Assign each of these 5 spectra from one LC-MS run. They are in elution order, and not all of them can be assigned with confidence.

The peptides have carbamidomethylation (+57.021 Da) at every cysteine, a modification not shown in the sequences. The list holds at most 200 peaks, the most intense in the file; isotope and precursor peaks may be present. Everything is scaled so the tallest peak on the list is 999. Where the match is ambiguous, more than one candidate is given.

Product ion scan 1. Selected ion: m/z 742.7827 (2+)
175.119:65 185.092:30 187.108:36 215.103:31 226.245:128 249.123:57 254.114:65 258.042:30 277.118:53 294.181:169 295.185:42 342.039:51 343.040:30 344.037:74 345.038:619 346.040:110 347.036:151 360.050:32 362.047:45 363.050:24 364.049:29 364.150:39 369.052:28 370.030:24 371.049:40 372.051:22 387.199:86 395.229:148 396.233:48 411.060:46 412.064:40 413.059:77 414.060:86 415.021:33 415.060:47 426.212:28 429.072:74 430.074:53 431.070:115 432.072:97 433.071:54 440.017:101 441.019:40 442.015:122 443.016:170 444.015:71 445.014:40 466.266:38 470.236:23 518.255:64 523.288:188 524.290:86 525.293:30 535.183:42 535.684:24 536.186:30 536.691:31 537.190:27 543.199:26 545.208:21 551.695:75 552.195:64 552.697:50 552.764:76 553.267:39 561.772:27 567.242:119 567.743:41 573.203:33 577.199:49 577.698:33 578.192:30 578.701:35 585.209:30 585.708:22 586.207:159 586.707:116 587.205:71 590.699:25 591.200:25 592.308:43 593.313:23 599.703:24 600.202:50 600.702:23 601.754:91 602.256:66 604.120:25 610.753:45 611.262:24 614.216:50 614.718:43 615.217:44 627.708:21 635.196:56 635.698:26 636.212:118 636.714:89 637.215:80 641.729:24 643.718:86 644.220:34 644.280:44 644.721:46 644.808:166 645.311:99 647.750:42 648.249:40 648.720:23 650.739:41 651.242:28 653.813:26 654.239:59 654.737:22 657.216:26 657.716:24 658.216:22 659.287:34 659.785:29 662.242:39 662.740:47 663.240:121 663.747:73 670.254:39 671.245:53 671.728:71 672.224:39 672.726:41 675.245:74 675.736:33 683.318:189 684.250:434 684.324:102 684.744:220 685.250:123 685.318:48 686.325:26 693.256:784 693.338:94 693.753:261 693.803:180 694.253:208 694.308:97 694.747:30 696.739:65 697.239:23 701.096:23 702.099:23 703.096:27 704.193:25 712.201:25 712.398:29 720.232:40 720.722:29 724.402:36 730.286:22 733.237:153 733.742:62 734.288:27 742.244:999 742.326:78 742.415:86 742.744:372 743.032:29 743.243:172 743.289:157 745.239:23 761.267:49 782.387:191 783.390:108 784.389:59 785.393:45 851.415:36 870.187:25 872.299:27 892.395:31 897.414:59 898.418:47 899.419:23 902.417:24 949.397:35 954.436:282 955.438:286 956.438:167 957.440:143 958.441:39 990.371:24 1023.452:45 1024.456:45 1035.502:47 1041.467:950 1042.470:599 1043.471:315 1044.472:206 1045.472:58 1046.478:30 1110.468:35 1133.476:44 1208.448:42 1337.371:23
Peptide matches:
1. FESMTQGMGS[Phospho]SSR [0.35]
2. FESMTQGMGSSS[Phospho]R [0.30]
3. FESMTQGMGSS[Phospho]SR [0.25]
The peaks do not settle the modification site.
Precursor neutral mass: 1483.551 Da
What each peak is (first sequence): 175.119 = y(1)+ | 249.123 = a(2)+ | 277.118 = b(2)+ | 761.267 = y(7)+ | 1208.448 = y(11)+ | 364.150 = b(3)+ | 1110.468 = y(11)-H3PO4+ | 573.203 = y(5)+ | 892.395 = y(9)-H3PO4+ | 872.299 = y(8)-NH3+ | 990.371 = y(9)+

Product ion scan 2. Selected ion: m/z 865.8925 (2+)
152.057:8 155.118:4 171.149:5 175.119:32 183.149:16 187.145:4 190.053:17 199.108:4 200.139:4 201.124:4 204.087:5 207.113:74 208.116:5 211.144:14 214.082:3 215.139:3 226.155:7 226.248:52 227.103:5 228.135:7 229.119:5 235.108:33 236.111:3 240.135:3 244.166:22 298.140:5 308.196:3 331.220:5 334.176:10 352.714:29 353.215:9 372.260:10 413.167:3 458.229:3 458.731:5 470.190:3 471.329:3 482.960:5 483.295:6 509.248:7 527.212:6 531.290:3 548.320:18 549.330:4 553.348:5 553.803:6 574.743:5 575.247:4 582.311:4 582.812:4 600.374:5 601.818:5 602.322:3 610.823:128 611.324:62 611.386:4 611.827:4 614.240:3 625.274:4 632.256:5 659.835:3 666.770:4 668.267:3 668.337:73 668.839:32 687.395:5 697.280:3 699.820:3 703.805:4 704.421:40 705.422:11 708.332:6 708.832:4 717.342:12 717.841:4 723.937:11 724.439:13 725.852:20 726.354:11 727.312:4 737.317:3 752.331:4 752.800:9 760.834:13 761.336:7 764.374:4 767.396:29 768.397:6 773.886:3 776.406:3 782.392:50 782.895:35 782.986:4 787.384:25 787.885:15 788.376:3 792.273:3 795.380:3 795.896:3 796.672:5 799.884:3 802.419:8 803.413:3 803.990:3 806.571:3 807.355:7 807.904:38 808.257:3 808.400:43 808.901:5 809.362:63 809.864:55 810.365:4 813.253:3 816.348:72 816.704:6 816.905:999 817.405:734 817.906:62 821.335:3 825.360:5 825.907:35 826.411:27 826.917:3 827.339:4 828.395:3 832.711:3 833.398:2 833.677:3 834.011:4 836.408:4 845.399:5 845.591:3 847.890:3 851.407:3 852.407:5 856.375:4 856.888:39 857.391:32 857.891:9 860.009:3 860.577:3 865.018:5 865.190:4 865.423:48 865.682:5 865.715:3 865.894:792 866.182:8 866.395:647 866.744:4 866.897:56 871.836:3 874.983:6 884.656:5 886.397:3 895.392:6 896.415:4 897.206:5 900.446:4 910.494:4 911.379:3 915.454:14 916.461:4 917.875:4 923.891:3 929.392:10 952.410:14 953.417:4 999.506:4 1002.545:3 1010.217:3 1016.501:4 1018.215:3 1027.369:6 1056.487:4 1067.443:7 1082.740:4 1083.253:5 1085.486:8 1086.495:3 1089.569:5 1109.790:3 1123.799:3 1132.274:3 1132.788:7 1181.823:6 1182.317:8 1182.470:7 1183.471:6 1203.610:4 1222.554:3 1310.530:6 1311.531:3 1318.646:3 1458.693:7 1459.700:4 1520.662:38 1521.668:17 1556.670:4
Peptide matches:
1. S[Phospho]LDDGGSTVDRPYLR [0.99]
PTMs: phosphorylation on S1; Mass error: +1.8 ppm; Bond coverage: 9 of 14; Precursor neutral mass: 1729.770 Da
What each peak is: 816.905 = p-H3PO4++ | 865.894 = p++ | 817.405 = p-H3PO4++ M+1 | 866.395 = p++ M+1 | 610.823 = y(11)++ | 668.337 = y(12)++ | 817.906 = p-H3PO4++ M+2 | 611.324 = y(11)++ M+1 | 866.897 = p++ M+2 | 782.392 = y(14)++ | 704.421 = y(5)+ | 856.888 = p-H2O++ | 782.895 = y(14)++ M+1 | 175.119 = y(1)+ | 668.839 = y(12)++ M+1 | 857.391 = p-H2O++ M+1 | 725.852 = y(13)++ | 548.320 = y(4)+ | 717.342 = y(13)-NH3++ | 705.422 = y(5)+ M+1 | 726.354 = y(13)++ M+1 | 929.392 = b(10)-H3PO4+ | 857.891 = p-H2O++ M+2 | 1085.486 = b(11)-H3PO4+ | 802.419 = y(6)-NH3+ | 1458.693 = b(14)-H3PO4+ | 553.803 = y(9)++ | 527.212 = b(6)-H3PO4+ | 1027.369 = b(10)+ | 687.395 = y(5)-NH3+ | 229.119 = internal LD | 298.140 = b(3)-H3PO4+ | 601.818 = y(11)-H2O++ | 1089.569 = y(9)-NH3+ | 582.311 = y(10)++ | 582.812 = y(10)++ M+1 | 1459.700 = b(14)-H3PO4+ M+1 | 1556.670 = b(14)+ | 611.827 = y(11)++ M+2 | 201.124 = internal TV | 717.841 = y(13)-NH3++ M+1 | 1203.610 = y(11)-NH3+ | 1086.495 = b(11)-H3PO4+ M+1 | 773.886 = y(14)-NH3++ | 1318.646 = y(12)-NH3+ | 1002.545 = y(8)-NH3+ | 602.322 = y(11)-H2O++ M+1 | 470.190 = b(5)-H3PO4+ | 413.167 = b(4)-H3PO4+ | 614.240 = b(7)-H3PO4+ | 531.290 = y(4)-NH3+

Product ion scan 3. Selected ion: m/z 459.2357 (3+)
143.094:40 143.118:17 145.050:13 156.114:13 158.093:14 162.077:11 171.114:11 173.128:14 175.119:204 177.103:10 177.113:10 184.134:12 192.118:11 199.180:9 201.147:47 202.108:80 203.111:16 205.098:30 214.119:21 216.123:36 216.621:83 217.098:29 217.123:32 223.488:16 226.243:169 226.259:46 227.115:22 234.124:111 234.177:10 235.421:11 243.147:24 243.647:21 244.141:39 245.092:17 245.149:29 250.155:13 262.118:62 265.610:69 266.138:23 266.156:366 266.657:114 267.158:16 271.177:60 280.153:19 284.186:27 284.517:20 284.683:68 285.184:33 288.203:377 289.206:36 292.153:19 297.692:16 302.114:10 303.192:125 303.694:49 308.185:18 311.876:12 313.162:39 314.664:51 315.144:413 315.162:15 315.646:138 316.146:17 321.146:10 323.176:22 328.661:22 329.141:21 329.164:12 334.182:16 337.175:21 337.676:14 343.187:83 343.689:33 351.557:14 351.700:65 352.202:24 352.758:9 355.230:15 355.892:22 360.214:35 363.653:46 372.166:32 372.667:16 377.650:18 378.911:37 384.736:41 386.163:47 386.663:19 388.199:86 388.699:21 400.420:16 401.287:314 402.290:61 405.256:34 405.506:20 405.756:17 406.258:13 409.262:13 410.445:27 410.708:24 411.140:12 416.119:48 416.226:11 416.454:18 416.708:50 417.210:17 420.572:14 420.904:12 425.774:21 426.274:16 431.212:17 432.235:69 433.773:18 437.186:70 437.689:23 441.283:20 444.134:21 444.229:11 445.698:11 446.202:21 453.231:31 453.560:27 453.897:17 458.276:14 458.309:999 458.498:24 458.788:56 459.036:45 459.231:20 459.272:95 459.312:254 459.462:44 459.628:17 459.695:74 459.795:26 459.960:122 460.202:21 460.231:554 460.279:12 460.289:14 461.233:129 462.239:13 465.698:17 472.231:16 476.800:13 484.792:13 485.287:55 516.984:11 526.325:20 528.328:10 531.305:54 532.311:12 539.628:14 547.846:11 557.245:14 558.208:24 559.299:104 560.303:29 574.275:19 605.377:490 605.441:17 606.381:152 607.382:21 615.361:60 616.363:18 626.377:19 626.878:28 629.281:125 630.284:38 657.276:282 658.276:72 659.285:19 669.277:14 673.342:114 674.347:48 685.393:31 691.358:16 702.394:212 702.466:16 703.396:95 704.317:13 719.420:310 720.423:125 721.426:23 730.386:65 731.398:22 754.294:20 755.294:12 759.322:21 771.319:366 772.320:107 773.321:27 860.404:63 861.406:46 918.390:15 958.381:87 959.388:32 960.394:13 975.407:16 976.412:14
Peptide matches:
1. SRS[Phospho]FVNFGLIR [0.98]
PTMs: phosphorylation on S3; Mass error: +3.1 ppm; Bond coverage: 9 of 10; Precursor neutral mass: 1374.685 Da
What each peak is: 605.377 = y(5)+ | 288.203 = y(2)+ | 771.319 = b(6)+ | 401.287 = y(3)+ | 719.420 = y(6)+ | 657.276 = b(5)+ | 702.394 = y(6)-NH3+ | 175.119 = y(1)+ | 606.381 = y(5)+ M+1 | 303.192 = y(5)++ | 629.281 = a(5)+ | 720.423 = y(6)+ M+1 | 673.342 = b(6)-H3PO4+ | 234.124 = internal NF-CO | 772.320 = b(6)+ M+1 | 559.299 = b(5)-H3PO4+ | 703.396 = y(6)-NH3+ M+1 | 958.381 = b(8)-NH3+ | 658.276 = b(5)+ M+1 | 351.700 = y(6)-NH3++ | 262.118 = internal NF | 402.290 = y(3)+ M+1 | 271.177 = y(2)-NH3+ | 303.694 = y(5)++ M+1 | 674.347 = b(6)-H3PO4+ M+1 | 386.163 = b(6)++ | 201.147 = y(3)++ | 313.162 = b(3)-H3PO4+ | 244.141 = b(2)+ | 630.284 = a(5)+ M+1 | 289.206 = y(2)+ M+1 | 360.214 = y(6)++ | 959.388 = b(8)-NH3+ M+1 | 453.231 = p-H2O+++ | 205.098 = internal FG | 560.303 = b(5)-H3PO4+ M+1 | 773.321 = b(6)+ M+2 | 352.202 = y(6)-NH3++ M+1 | 558.208 = b(4)+ | 410.708 = b(7)-H3PO4++ | 721.426 = y(6)+ M+2 | 227.115 = b(2)-NH3+ | 214.119 = internal VN | 607.382 = y(5)+ M+2 | 329.141 = b(5)++ | 337.175 = b(6)-H3PO4++ | 441.283 = y(4)-NH3+ | 754.294 = b(6)-NH3+ | 459.231 = p+++ | 659.285 = b(5)+ M+2 | 386.663 = b(6)++ M+1 | 280.153 = b(5)-H3PO4++ | 377.650 = b(6)-NH3++ | 143.118 = internal GL-CO | 975.407 = b(8)+ | 918.390 = b(7)+ | 976.412 = b(8)+ M+1 | 337.676 = b(6)-H3PO4++ M+1 | 158.093 = y(1)-NH3+ | 960.394 = b(8)-NH3+ M+2 | 755.294 = b(6)-NH3+ M+1 | 411.140 = b(3)+ | 171.114 = internal GL | 177.103 = internal FG-CO

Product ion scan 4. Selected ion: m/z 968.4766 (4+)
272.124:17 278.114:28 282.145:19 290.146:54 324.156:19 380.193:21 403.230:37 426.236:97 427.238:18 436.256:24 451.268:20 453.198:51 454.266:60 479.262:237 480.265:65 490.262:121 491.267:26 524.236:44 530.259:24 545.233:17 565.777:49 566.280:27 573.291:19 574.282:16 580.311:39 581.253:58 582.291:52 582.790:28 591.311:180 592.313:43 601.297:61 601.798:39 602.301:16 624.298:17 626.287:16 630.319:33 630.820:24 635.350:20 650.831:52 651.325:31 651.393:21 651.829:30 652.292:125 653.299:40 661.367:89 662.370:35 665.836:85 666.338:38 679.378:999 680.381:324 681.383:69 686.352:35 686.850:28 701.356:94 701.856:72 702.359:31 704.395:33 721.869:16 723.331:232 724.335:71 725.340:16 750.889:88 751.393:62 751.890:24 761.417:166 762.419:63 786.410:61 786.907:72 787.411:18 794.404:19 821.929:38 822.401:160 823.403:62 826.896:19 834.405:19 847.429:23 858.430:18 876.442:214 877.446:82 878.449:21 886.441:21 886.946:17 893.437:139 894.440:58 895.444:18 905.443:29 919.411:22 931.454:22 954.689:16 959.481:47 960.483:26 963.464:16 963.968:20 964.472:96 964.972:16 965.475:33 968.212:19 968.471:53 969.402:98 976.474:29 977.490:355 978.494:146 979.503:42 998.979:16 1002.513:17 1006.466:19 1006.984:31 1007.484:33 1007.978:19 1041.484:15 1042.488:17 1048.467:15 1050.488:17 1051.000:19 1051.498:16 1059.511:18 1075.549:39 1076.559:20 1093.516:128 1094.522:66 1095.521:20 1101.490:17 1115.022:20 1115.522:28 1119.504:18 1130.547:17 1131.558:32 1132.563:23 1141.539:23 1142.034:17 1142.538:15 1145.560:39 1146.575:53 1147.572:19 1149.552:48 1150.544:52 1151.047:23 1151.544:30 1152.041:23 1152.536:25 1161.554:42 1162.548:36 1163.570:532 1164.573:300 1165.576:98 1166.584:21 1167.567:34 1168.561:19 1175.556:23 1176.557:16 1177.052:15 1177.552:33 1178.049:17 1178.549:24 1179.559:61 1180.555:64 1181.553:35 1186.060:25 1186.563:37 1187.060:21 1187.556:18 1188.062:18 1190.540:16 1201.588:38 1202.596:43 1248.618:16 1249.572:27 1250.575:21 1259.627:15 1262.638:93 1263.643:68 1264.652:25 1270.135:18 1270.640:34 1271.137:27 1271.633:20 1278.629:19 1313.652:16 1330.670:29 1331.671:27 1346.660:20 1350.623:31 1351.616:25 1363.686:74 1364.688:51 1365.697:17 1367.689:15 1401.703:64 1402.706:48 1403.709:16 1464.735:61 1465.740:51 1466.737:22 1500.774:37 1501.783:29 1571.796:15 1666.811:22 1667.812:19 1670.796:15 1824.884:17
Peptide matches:
1. MS[Phospho]VGLKVSAFLHPTLALS[Phospho]SRDVSLSSSSSSLYLDR [0.25]
2. MS[Phospho]VGLKVSAFLHPTLALSS[Phospho]RDVSLSSSSSSLYLDR [0.20]
3. MSVGLKVS[Phospho]AFLHPTLALS[Phospho]SRDVSLSSSSSSLYLDR [0.15]
4. MSVGLKVS[Phospho]AFLHPTLALSS[Phospho]RDVSLSSSSSSLYLDR [0.10]
The peaks do not settle the modification site.
Precursor neutral mass: 3869.877 Da
What each peak is (first sequence): 679.378 = y(5)+ | 680.381 = y(5)+ M+1 | 591.311 = y(16)+++ | 964.472 = y(18)-H3PO4++ | 701.356 = y(13)++ | 661.367 = y(5)-H2O+ | 750.889 = y(14)++ | 701.856 = y(13)++ M+1 | 681.383 = y(5)+ M+2 | 1401.703 = y(13)+ | 751.393 = y(14)++ M+1 | 601.297 = y(11)++ | 290.146 = y(2)+ | 968.471 = p++++ | 1402.706 = y(13)+ M+1 | 1202.596 = y(11)+ M+1 | 601.798 = y(11)++ M+1 | 1201.588 = y(11)+ | 1500.774 = y(14)+ | 403.230 = y(3)+ | 1186.563 = b(21)++ M+1 | 662.370 = y(5)-H2O+ M+1 | 1270.640 = b(23)-H2O++ M+1 | 1007.484 = b(18)++ M+1 | 965.475 = y(18)-H3PO4++ M+2 | 1177.552 = b(21)-NH3++ | 702.359 = y(13)++ M+2 | 1006.984 = b(18)++ | 1501.783 = y(14)+ M+1 | 1271.137 = b(23)-H2O++ M+2 | 1186.060 = b(21)++ | 751.890 = y(14)++ M+2 | 1178.549 = b(21)-NH3++ M+2 | 1187.060 = b(21)++ M+2 | 886.441 = y(16)++ | 1271.633 = b(23)-H2O++ M+3 | 1007.978 = b(18)++ M+2 | 1187.556 = b(21)++ M+3 | 858.430 = b(16)-NH3++ | 1270.135 = b(23)-H2O++ | 886.946 = y(16)++ M+1 | 1050.488 = b(19)++ | 1178.049 = b(21)-NH3++ M+1 | 602.301 = y(11)++ M+2 | 964.972 = y(18)-H3PO4++ M+1 | 1403.709 = y(13)+ M+2 | 1041.484 = b(19)-H2O++

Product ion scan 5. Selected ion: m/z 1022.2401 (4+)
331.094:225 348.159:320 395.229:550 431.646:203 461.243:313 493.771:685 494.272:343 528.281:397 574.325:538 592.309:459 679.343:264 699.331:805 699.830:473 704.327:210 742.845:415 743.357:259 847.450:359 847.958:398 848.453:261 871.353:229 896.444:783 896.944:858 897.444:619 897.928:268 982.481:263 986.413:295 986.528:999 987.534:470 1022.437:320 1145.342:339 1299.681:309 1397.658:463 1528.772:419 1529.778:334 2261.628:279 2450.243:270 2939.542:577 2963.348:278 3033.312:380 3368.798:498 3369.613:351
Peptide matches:
1. SIM[Oxidation]IIKPPGYQGS[Phospho]SAPASPAGSTPPLSPFS[Phospho]PPLSPFSGGK [0.40]
2. SIM[Oxidation]IIKPPGYQGSS[Phospho]APASPAGSTPPLSPFS[Phospho]PPLSPFSGGK [0.35]
3. SIM[Oxidation]IIKPPGYQGSSAPAS[Phospho]PAGSTPPLSPFS[Phospho]PPLSPFSGGK [0.10]
4. SIM[Oxidation]IIKPPGY[Phospho]QGSSAPASPAGSTPPLSPFS[Phospho]PPLSPFSGGK [0.05]
The peaks do not settle the modification site.
Precursor neutral mass: 4084.931 Da
What each peak is (first sequence): 986.528 = y(10)+ | 896.944 = y(17)++ M+1 | 699.331 = y(13)++ | 896.444 = y(17)++ | 493.771 = y(10)++ | 897.444 = y(17)++ M+2 | 395.229 = internal PPLS | 574.325 = b(5)+ | 699.830 = y(13)++ M+1 | 987.534 = y(10)+ M+1 | 1397.658 = y(13)+ | 592.309 = y(6)+ | 1528.772 = b(15)-H3PO4+ | 742.845 = y(14)++ | 847.958 = y(17)-H3PO4++ M+1 | 528.281 = y(11)-H3PO4++ | 847.450 = y(17)-H3PO4++ | 494.272 = y(10)++ M+1 | 1529.778 = b(15)-H3PO4+ M+1 | 348.159 = b(3)+ | 461.243 = b(4)+ | 1299.681 = y(13)-H3PO4+ | 897.928 = b(17)++ | 679.343 = y(7)+ | 848.453 = y(17)-H3PO4++ M+2

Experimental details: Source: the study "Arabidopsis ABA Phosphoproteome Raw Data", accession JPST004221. Sample from Arabidopsis thaliana. The study tracks how the Arabidopsis phosphoproteome responds to abscisic acid over time in shoots and roots. Two-week-old wild-type Col-0 seedlings were treated with 50 µM ABA for 0, 15, 30 and 90 min, with three independent biological replicates per condition. Sample conditions: strain: Col-0; genotype: wild type; material: shoot; treatment: abscisic acid (ABA); dose: 50 µM; time: 90 min; extract: phosphopeptide enrichment (HAMMOC). For digestion, trypsin was used. Mass spectrometer Q Exactive, fragmentation HCD.